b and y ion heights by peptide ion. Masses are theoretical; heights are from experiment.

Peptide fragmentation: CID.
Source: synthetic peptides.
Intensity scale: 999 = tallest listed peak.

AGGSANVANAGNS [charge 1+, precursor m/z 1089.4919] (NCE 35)
	462.194/60 "y5"
	533.231/150 "y6"
	557.268/170 "b7"
	628.305/270 "b8"
	632.300/150 "y7"
	742.348/240 "b9"
	746.343/170 "y8"
	813.385/999 "b10"
	870.406/270 "b11"
	961.433/80 "y11"
	984.449/769 "b12"

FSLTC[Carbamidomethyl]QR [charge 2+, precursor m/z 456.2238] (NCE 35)
	175.119/55 "y1"
	235.108/389 "b2"
	303.178/92 "y2"
	339.174/426 "y5++"
	348.192/37 "b3"
	382.690/55 "y6++"
	449.239/130 "b4"
	463.208/351 "y3"
	564.256/888 "y4"
	609.270/19 "b5"
	677.340/999 "y5"
	737.329/19 "b6"
	764.372/314 "y6"

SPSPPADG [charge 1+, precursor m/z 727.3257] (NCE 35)
	359.156/110 "y4"
	369.177/20 "b4"
	456.209/999 "y5"
	537.267/90 "b6"
	543.241/320 "y6"
	640.294/20 "y7"
	652.294/230 "b7"

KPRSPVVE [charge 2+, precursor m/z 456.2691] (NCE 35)
	148.060/70 "y1"
	226.155/10 "b2"
	247.129/150 "y2"
	333.208/120 "b6++"
	382.742/999 "b7++"
	392.222/20 "y7++"
	665.409/220 "b6"
	686.383/20 "y6"
	764.478/130 "b7"
	783.436/140 "y7"

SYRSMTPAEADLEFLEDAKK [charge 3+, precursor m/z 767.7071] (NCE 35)
	275.208/30 "y2"
	346.245/110 "y3"
	352.203/20 "y6++"
	407.204/50 "b3"
	412.192/30 "b7++"
	425.737/60 "y7++"
	447.711/50 "b8++"
	461.272/180 "y4"
	490.258/40 "y8++"
	494.236/40 "b4"
	512.232/250 "b9++"
	546.800/250 "y9++"
	547.750/120 "b10++"
	590.314/340 "y5"
	604.314/170 "y10++"
	605.264/410 "b11++"
	625.276/140 "b5"
	639.832/230 "y11++"
	661.806/160 "b12++"
	703.398/599 "y6"
	704.354/330 "y12++"
	726.324/999 "b6"
	739.872/180 "y13++"
	788.399/190 "y14++"
	799.861/90 "b14++"
	823.377/10 "b7"
	838.923/60 "y15++"
	850.467/959 "y7"
	856.403/190 "b15++"
	894.414/280 "b8"
	904.443/40 "y16++"
	920.925/60 "b16++"
	947.959/90 "y17++"
	978.438/100 "b17++"
	979.509/909 "y8"
	1013.957/80 "b18++"
	1023.456/380 "b9"
	1026.009/60 "y18++"
	1078.004/100 "b19++"
	1092.594/260 "y9"
	1094.494/290 "b10"
	1207.620/300 "y10"
	1209.521/509 "b11"
	1278.658/200 "y11"
	1322.604/90 "b12"
	1407.700/60 "y12"
	1451.647/130 "b13"
	1478.737/10 "y13"
	1598.716/40 "b14"

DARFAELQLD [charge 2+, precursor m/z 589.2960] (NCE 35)
	247.129/90 "y2"
	343.172/30 "b3"
	375.187/50 "y3"
	402.206/20 "b7++"
	466.235/190 "b8++"
	488.271/90 "y4"
	490.241/30 "b4"
	522.777/999 "b9++"
	531.783/20 "y9++"
	561.278/370 "b5"
	617.314/30 "y5"
	688.351/10 "y6"
	690.321/110 "b6"
	803.405/140 "b7"
	835.420/20 "y7"
	931.463/340 "b8"